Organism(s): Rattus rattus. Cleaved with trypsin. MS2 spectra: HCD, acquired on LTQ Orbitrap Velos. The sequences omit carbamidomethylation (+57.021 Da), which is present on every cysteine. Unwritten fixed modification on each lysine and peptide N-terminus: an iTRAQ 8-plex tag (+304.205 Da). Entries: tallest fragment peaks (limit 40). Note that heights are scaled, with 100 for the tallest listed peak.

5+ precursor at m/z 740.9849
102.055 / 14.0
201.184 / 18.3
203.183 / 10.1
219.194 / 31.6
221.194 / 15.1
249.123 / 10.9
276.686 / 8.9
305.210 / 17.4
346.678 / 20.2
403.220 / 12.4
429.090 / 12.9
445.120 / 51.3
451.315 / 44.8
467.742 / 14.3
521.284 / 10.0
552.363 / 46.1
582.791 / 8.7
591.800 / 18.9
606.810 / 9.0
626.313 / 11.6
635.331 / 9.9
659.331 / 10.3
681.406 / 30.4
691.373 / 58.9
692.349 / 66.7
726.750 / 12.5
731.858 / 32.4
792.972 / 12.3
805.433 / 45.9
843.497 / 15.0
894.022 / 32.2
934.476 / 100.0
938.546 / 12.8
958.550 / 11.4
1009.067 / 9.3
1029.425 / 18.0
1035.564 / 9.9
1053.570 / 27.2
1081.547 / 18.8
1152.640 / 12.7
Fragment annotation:
E immonium 102.055
internal FT 249.123
y2++ 276.686
tag ion 305.210
y1 451.315
b2 521.284
y2 552.363
b3 635.331
y3 681.406
b4 692.349
b5 805.433
b6 934.476
y6 938.546
y7-NH3 1035.564
b7 1081.547
ID: SENGLEFTSSGSANTETTKVNGSLETK
Est. probability: 90%
Close rivals: none in contention
Mods: only the fixed ones; Theoretical neutral mass: 3699.9207 Da; Explained intensity: 48%; Bonds covered: 10 of 26; Source protein: Non-selective voltage-gated ion channel VDAC1 (Vdac1, Q9Z2L0); Residues: 35-61; Order taken from the database: S1-E2, T8-N21, G22-L24